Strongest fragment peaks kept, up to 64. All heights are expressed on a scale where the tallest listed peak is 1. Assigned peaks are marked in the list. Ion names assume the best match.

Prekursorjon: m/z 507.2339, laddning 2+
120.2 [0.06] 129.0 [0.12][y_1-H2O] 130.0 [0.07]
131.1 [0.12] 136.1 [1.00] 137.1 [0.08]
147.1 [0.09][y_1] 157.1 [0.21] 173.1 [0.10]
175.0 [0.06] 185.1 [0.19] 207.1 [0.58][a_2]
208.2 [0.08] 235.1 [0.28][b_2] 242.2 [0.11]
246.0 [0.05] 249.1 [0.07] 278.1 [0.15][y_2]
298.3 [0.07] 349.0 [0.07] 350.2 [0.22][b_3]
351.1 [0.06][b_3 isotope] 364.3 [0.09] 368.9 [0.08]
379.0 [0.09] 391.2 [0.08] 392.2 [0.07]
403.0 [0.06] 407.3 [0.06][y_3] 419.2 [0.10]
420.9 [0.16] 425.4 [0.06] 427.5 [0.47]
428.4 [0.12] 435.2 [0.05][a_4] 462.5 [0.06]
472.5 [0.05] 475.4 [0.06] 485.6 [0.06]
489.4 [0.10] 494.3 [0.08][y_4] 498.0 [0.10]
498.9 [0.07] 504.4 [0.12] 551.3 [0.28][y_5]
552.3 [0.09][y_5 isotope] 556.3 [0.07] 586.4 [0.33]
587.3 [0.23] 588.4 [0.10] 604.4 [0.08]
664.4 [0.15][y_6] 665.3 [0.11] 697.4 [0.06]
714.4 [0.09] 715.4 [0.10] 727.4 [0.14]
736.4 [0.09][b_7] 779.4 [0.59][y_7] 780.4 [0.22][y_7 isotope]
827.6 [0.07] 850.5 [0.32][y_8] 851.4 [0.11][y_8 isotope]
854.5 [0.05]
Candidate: YADLGSEMK
Assignment confidence: confident, 99%
Modified residues: none; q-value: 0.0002; Taxon: Ruminiclostridium cellulolyticum; Residues the ladder does not order: none

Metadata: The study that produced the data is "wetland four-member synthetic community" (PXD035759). Sample details: organism: Ruminiclostridium cellulolyticum + Desulfovibrio vulgaris + Methanospirillum hungatei + Methanosaeta concilii; strain: H10 + Hildenborough + JF-1 + GP6; material: cells (quad-culture cell pellet); medium: modified VM medium with 10 g/L cellulose. The proteins were cleaved with trypsin. The spectra come from LTQ Orbitrap Elite, and fragmentation was by HCD. Fragment masses are of low resolution, good to about 0.5 m/z.